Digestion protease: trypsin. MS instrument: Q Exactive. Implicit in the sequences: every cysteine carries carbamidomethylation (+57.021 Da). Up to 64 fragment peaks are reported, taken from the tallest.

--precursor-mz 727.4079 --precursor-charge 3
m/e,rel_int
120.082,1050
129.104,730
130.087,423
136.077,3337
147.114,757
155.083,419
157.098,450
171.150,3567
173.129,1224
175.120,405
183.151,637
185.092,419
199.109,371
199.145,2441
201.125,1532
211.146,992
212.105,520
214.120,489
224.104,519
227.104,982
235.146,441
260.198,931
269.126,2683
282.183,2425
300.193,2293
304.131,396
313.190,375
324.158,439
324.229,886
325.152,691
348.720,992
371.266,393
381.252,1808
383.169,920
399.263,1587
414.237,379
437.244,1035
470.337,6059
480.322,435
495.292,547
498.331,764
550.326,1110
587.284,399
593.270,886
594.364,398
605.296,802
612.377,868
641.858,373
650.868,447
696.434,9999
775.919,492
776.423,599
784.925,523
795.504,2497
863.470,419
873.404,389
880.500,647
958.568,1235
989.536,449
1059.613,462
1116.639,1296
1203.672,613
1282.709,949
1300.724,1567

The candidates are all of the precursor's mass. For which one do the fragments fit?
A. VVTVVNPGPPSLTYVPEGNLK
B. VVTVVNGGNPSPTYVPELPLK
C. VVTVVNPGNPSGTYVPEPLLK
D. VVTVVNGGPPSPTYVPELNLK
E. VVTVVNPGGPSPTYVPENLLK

Selected: C, VVTVVNPGNPSGTYVPEPLLK. Looking at matched b and y ions, we get 8 for A, 14 for B, 19 for C, 8 for D and 8 for E.

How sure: 99%
Fragment matches:
y1-H2O: 129.104
y1-NH3: 130.087
immonium Y: 136.077
y1: 147.114
PG internal: 155.083
PS-CO internal: 157.098
a2: 171.150
VT-CO internal: 173.129
PL-CO internal: 183.151
PS internal: 185.092
PE-CO internal: 199.109
b2: 199.145
VT internal: 201.125
PL internal: 211.146
NP internal: 212.105
VN internal: 214.120
PE internal: 227.104
y2: 260.198
NPG internal: 269.126
b3-H2O: 282.183
b3: 300.193
VVN internal: 313.190
PEP internal: 324.158
PLL internal: 324.229
y6++: 348.720
a4: 371.266
b4-H2O: 381.252
NPGN internal: 383.169
b4: 399.263
TVVN internal: 414.237
PEPL internal: 437.244
y4: 470.337
b5-H2O: 480.322
b5: 498.331
PEPLL internal: 550.326
b6-H2O: 594.364
PSGTYV internal: 605.296
b6: 612.377
y12-H2O++: 641.858
y12++: 650.868
y6: 696.434
y15-H2O++: 775.919
y15-H2O++ isotope: 776.423
y15++: 784.925
y7: 795.504
b9-NH3: 863.470
b9: 880.500
y8: 958.568
y9: 1059.613
y10: 1116.639
y11: 1203.672
y12-H2O: 1282.709
y12: 1300.724